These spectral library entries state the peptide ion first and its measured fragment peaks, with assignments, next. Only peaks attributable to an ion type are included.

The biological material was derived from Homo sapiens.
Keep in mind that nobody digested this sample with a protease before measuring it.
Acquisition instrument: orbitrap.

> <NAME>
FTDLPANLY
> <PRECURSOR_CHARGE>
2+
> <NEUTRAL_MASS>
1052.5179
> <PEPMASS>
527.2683
|Peak m/z|Intensity|annotation|
|---:|---:|---:|
|86.097|100|imm L/I|
|87.056|7|imm N|
|120.081|25|imm F|
|136.076|30|imm Y|
|141.103|1|int PA-CO|
|169.097|7|int PA|
|182.081|41|y1|
|186.088|3|int AN|
|200.139|6|int NL-CO|
|221.128|7|a2|
|228.133|3|int NL|
|231.114|3|b2-H2O|
|249.123|5|b2|
|283.140|30|int PAN|
|295.166|6|y2|
|330.164|2|int TDL|
|346.138|13|b3-H2O|
|364.150|23|b3|
|396.222|11|int LPAN|
|449.238|8|a4|
|477.235|9|b4|
|560.272|8|y5-NH3|
|574.285|4|b5|
|577.292|3|y5|
|627.317|2|b6-H2O|
|645.322|4|b6|
|731.368|2|a7|
|741.365|2|b7-H2O|
|742.339|4|b7-NH3|
|759.361|7|b7|
Assignment confidence: high

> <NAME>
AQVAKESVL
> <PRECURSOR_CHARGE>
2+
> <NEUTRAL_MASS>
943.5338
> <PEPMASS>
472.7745
|Peak m/z|Intensity|annotation|
|---:|---:|---:|
|72.081|65|imm V|
|84.045|13|imm E-H2O|
|84.081|38|imm K-NH3|
|86.097|100|imm L/I|
|101.071|9|imm Q|
|102.055|6|imm E|
|132.102|50|y1|
|200.102|94|b2|
|231.171|4|y2|
|299.170|12|b3|
|299.207|6|int VAK|
|428.250|19|y8-H2O²⁺|
|444.243|5|int KESV|
|575.336|14|y5|
|646.370|21|y6|
|696.367|5|b7-H2O|
|714.373|13|b7|
|745.445|37|y7|
|856.468|4|y8-NH3|
Assignment confidence: high

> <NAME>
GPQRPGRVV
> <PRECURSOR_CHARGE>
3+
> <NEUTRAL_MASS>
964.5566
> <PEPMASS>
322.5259
|Peak m/z|Intensity|annotation|
|---:|---:|---:|
|70.064|38|imm P|
|72.081|10|imm V|
|84.045|2|imm Q-NH3|
|101.071|2|imm Q|
|118.087|1|y1|
|127.087|25|a2|
|155.081|5|b2|
|220.124|3|b4²⁺|
|264.169|3|y5²⁺|
|285.166|3|int QR|
|397.736|14|y7-NH3²⁺|
|430.276|2|y4|
|527.329|17|y5|
|683.429|9|y6|
|811.489|100|y7|
|908.541|53|y8|
|965.565|8|prec|
Assignment confidence: high

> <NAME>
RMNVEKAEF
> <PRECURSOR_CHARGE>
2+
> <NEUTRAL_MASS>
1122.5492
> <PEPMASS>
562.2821
|Peak m/z|Intensity|annotation|
|---:|---:|---:|
|84.081|36|imm K-NH3|
|102.055|11|imm E|
|120.081|22|imm F|
|166.086|18|y1|
|277.118|47|y2-H2O|
|402.190|6|b3|
|473.267|15|a4|
|501.260|21|b4|
|602.305|14|a5|
|613.276|8|b5-NH3|
|630.303|99|b5|
|741.365|12|b6-NH3|
|758.398|61|b6|
|801.440|27|a7|
|811.422|100|b7-H2O|
|829.435|90|b7|
|958.472|65|b8|
Assignment confidence: high